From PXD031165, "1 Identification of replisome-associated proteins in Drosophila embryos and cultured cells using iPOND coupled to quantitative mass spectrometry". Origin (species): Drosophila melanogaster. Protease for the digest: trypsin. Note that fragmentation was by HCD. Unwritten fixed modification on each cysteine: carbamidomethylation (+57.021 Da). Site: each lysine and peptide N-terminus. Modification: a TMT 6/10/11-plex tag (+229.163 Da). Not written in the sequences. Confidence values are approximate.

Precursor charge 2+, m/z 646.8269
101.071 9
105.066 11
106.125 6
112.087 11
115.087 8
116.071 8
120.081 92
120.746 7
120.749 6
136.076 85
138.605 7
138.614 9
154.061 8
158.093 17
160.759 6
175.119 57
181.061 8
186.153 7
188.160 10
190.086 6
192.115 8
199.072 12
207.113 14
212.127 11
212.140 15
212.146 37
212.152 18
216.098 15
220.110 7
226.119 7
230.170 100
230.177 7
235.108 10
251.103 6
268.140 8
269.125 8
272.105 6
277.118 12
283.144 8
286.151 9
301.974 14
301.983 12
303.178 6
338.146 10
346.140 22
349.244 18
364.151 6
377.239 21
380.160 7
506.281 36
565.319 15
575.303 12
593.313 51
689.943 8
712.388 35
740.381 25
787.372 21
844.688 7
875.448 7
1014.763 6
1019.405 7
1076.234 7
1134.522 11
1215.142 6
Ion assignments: 101.071 [imm. Q], 112.087 [imm. R-17], 120.081 [imm. F], 136.076 [imm. Y], 158.093 [y1-17], 175.119 [y1], 207.113 [internal SF-28], 216.098 [internal SQ], 230.170 [cleaved tag], 235.108 [internal SF], 251.103 [internal YS], 286.151 [y2-17], 303.178 [y2], 346.140 [internal ESF-18], 349.244 [a1], 364.151 [internal ESF], 377.239 [b1], 506.281 [b2], 565.319 [a3], 575.303 [b3-18], 593.313 [b3], 712.388 [a4], 740.381 [b4], 787.372 [y6]
ID: FESFYSQR
Est. probability: 0.99
PTMs: only the fixed ones | Chemical formula: C57[13C]4H86N13[15N]O17 | Calculated monoisotopic mass: 1291.6400 Da | Precursor error: -0.6 ppm | Explained intensity: 65% | Bonds covered: 6 of 7 | Organism: Drosophila melanogaster | Residues whose order the peaks leave open: Y5-S6